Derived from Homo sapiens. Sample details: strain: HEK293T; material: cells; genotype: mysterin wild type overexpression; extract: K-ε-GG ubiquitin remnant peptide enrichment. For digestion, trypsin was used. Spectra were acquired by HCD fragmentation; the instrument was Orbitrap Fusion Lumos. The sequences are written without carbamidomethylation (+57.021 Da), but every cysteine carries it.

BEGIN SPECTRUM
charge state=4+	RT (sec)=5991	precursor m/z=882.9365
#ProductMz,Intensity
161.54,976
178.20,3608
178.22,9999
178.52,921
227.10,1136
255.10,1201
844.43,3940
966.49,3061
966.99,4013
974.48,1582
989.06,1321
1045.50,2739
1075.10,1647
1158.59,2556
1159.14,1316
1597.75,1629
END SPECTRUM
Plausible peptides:
1) TTQLIEMLHADMNVPFPEGFVIANDVDNK[GG]R	low, 60%
2) something unlisted	low, 40%
Measured neutral mass: 3527.717 Da
Fragment assignments:
ion	m/z
y7	974.48
y8	1045.50
y9	1158.59
y14^2	844.43
y16^2	966.49
b14	1597.75
y16^2 iso1	966.99